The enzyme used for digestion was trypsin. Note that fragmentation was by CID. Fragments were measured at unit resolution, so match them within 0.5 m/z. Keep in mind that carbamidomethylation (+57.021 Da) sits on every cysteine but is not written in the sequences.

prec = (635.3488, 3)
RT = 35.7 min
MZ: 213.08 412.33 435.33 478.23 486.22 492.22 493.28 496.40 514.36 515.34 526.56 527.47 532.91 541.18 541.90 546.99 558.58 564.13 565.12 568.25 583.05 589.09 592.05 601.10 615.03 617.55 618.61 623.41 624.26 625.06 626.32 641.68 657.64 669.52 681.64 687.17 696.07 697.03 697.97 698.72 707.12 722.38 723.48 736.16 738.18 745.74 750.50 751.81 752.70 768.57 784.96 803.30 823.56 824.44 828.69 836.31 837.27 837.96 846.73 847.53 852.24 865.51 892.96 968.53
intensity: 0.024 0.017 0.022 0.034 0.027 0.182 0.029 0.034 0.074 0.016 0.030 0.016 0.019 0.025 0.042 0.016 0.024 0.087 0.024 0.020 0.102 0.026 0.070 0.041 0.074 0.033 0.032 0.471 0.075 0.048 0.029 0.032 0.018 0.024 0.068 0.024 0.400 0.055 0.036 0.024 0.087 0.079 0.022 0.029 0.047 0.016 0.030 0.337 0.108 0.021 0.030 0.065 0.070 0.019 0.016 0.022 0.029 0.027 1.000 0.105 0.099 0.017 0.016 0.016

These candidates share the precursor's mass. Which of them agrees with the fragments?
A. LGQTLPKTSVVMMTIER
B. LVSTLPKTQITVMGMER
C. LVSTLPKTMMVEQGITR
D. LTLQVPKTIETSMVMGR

B - LVSTLPKTQITVMGMER.

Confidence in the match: 99%
Annotation: y3 = 435.33, y4 = 492.22, y5 = 623.41, y6 = 722.38, y12^2 = 696.07, y15^2 = 846.73, b5 = 514.36, b13^2 = 707.12, b5-H2O = 496.40, b11-H2O^2 = 583.05, y4 iso1 = 493.28, b5 iso1 = 515.34, y5 iso1 = 624.26, y6 iso1 = 723.48